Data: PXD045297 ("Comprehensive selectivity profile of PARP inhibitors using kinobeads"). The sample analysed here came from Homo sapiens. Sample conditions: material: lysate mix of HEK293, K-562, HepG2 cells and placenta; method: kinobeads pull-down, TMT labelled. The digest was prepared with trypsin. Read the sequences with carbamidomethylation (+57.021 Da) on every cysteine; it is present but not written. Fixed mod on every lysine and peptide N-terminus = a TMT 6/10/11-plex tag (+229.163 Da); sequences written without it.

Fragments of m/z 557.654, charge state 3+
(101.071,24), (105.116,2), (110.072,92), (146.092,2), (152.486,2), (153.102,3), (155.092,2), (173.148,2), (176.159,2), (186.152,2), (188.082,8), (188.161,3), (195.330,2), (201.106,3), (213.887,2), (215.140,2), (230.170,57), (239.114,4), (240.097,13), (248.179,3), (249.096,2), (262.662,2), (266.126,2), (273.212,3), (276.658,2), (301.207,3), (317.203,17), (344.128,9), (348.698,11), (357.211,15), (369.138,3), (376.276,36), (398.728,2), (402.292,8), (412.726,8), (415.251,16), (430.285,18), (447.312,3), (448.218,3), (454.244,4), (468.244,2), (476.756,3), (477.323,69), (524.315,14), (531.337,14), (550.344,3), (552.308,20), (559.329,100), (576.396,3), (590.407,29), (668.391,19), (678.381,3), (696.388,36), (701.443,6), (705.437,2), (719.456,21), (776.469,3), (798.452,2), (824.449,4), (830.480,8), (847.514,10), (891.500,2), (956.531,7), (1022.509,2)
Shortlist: {"SIEHQQEITK": "99%"}
Intensity explained: 79%
Protein match: Serine/threonine-protein kinase MRCK alpha (CDC42BPA, Q5VT25)
Protein's organism: Homo sapiens
Observed mass: 1669.940 Da
Residues the ladder does not order: none
Annotated peaks: 101.071 (Imm-Q); 110.072 (Imm-H); 215.140 (internal IT); 230.170 (intact tag); 266.126 (internal HQ); 317.203 (b1+); 348.698 (b4++); 376.276 (y1+); 402.292 (a2+); 412.726 (b5++); 415.251 (y5-H2O++); 430.285 (b2+); 468.244 (b6-NH3++); 476.756 (b6++); 477.323 (y2+); 531.337 (a3+); 559.329 (b3+); 590.407 (y3+); 668.391 (a4+); 678.381 (b4-H2O+); 696.388 (b4+); 701.443 (y4-H2O+); 719.456 (y4+); 824.449 (b5+); 830.480 (y5-NH3+); 847.514 (y5+)